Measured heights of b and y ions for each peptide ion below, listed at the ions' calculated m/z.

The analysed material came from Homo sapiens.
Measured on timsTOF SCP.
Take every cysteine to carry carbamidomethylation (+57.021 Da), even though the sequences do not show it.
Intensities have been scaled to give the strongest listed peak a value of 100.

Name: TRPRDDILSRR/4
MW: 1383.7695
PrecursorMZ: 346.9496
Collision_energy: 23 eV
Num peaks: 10
256.159 47 b4(2+)
258.156 92 b2
266.172 54 y4(2+)
322.714 66 y5(2+)
371.186 71 b6(2+)
418.252 100 y3
427.728 52 b7(2+)
437.741 50 y7(2+)
531.336 50 y4
564.318 35 y9(2+)

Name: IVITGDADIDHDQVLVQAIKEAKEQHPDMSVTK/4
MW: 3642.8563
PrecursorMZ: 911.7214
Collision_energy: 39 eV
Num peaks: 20
213.160 53 b2
248.160 57 y2
326.244 50 b3
347.229 39 y3
427.292 100 b4
434.261 41 y4
484.313 45 b5
565.301 62 y5
599.340 42 b6
680.328 10 y6
697.333 54 b13(2+)
750.362 43 y13(2+)
777.381 51 y7
785.404 83 b8
803.410 20 b15(2+)
814.409 26 y14(2+)
852.944 43 b16(2+)
870.951 63 y15(2+)
906.470 50 y16(2+)
970.499 23 y17(2+)

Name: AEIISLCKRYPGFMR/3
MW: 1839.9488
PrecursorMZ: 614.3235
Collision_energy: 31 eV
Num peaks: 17
306.159 62 y2
314.171 55 b3
385.686 13 y6(2+)
427.255 30 b4
453.228 59 y3
463.737 41 y7(2+)
510.249 19 y4
514.287 28 b5
527.784 40 y8(2+)
607.302 35 y5
607.800 43 y9(2+)
664.342 28 y10(2+)
707.858 87 y11(2+)
764.400 100 y12(2+)
770.365 40 y6
820.942 48 y13(2+)
885.463 23 y14(2+)

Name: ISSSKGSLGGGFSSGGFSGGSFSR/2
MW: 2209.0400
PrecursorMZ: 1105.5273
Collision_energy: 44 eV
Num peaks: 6
503.282 49 b5
560.304 100 b6
610.294 90 y6
647.336 43 b7
874.463 84 b10
1132.502 100 y12

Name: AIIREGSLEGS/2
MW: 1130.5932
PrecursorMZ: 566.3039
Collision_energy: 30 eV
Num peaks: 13
292.114 25 y3
405.198 36 y4
454.314 23 b4
492.230 23 y5
549.251 8 y6
583.356 16 b5
640.378 28 b6
727.410 72 b7
834.395 11 y8
840.494 100 b8
947.479 40 y9
969.536 51 b9
1026.558 8 b10

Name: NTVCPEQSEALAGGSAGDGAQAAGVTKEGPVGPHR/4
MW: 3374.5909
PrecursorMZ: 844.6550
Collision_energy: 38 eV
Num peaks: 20
315.166 39 b3
409.231 46 y3
466.252 37 y4
475.197 63 b4
539.294 42 y10(2+)
662.373 32 y6
688.376 48 y14(2+)
701.292 7 b6
719.395 22 y7
752.405 47 y15(2+)
787.924 100 y16(2+)
816.434 41 y17(2+)
829.351 32 b7
873.948 63 y18(2+)
902.458 38 y19(2+)
981.493 72 y21(2+)
1038.515 80 y23(2+)
1045.426 42 b9
1116.463 15 b10
1233.670 56 y12